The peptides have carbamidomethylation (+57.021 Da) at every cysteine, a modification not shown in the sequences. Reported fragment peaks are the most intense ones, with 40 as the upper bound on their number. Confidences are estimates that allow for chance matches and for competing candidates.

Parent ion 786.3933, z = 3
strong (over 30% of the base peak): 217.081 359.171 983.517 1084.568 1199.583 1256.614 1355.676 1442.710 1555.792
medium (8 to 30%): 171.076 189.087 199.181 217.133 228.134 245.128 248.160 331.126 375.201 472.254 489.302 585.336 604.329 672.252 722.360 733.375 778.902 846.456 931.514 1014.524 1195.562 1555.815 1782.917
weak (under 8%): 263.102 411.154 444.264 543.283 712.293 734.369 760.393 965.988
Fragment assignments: [(248.160, "y2 +TK"), (489.302, "y4 +QI"), (604.329, "y5 +D"), (733.375, "y6 +E"), (846.456, "y7 +L"), (983.517, "y8 +H"), (1084.568, "y9 +T"), (1199.583, "y10 +N(+0.98)"), (1256.614, "y11 +G"), (1355.676, "y12 +V"), (1442.710, "y13 +S"), (1555.792, "y14 +L"), (1782.917, "y16 +NL"), (217.081, "b2 +TD"), (331.126, "b3 +N"), (411.154, "b4-NH3"), (189.087, "a2"), (217.133, "internal PF-CO"), (228.134, "internal NL"), (245.128, "internal PF"), (359.171, "internal NPF"), (375.201, "internal FNL"), (472.254, "internal PFNL"), (585.336, "internal PFNLL")]
Peptide: TDNPFNLLSVGN(+0.98)THLEDQITK (prob. 95%)
Calculated monoisotopic mass: 2356.1547 Da
Mass error: +1.4 ppm
Matched intensity: 83%
Cleavages seen: 15 of 20
Protein's organism: Sordaria macrospora
Neutral mass: 2356.158 Da

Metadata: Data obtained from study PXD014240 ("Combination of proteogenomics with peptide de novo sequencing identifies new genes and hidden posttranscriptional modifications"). Organism of origin: Sordaria macrospora. Digestion of the proteins employed trypsin.